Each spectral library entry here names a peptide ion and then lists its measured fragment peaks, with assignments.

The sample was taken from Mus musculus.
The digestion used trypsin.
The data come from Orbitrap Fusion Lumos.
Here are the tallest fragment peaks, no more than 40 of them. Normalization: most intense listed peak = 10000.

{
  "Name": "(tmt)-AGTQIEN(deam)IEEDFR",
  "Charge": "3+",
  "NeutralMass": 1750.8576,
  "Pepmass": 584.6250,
  "peakList": [[101.071, 928, "imm. Q"], [120.081, 1146, "imm. F"], [166.086, 497], [175.119, 776, "y1"], [178.326, 709], [183.113, 500], [228.134, 566], [230.170, 1070, "whole tag"], [242.150, 1161], [272.668, 536], [286.666, 867], [322.187, 3835, "y2"], [350.695, 893], [376.276, 594], [441.266, 723, "b3-H2O"], [459.240, 3181], [459.276, 1383, "b3"], [471.313, 674], [476.303, 1015], [527.828, 526], [559.340, 953, "a4"], [566.257, 779, "y4"], [572.324, 3279], [587.335, 5190, "b4"], [589.350, 933], [672.387, 873], [678.884, 589], [687.890, 628], [695.300, 1998, "y5"], [700.383, 10000], [700.419, 865, "b5"], [808.383, 1285, "y6"], [813.467, 3167], [913.530, 565], [923.410, 1671, "y7"], [941.524, 2815], [944.488, 1752, "b7"], [987.518, 550], [1034.443, 503, "y8-H2O"], [1052.453, 1237, "y8"]]
}
Probability correct: 99%

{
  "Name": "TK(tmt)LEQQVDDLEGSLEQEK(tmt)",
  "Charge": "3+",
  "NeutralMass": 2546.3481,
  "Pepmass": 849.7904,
  "peakList": [[178.322, 4050], [201.123, 993, "internal-SL"], [230.170, 6626, "whole tag"], [240.098, 2676, "internal-EQ-H2O"], [241.082, 836], [243.134, 2089, "internal-LE"], [257.124, 1022, "internal-QQ"], [258.108, 1205, "internal-EQ"], [313.244, 1017], [330.129, 1335, "internal-VDD"], [376.275, 8550, "y1"], [386.260, 1192], [441.302, 826, "b2-H2O"], [458.188, 873, "internal-QVDD"], [459.313, 4968, "b2"], [479.282, 2039, "b6 2+"], [505.318, 6914, "y2"], [528.816, 1113, "b7 2+"], [572.397, 3794, "b3"], [616.350, 1918, "y3-NH3"], [633.377, 7881, "y3"], [643.843, 1257, "b9 2+"], [644.341, 1299, "b9 2+ 13C"], [701.439, 6743, "b4"], [744.408, 2097, "y4-H2O"], [762.419, 10000, "y4"], [790.400, 1078], [829.497, 3486, "b5"], [830.490, 1793], [875.503, 4297, "y5"], [957.555, 2930, "b6"], [962.534, 2856, "y6"], [1001.546, 1230, "y7-H2O"], [1019.556, 8892, "y7"], [1056.623, 1425, "b7"], [1130.588, 1210, "y8-H2O"], [1148.598, 4023, "y8"], [1171.650, 1060, "b8"], [1286.676, 1714, "b9"], [1287.671, 2041, "b9 13C"]]
}
Probability correct: 98%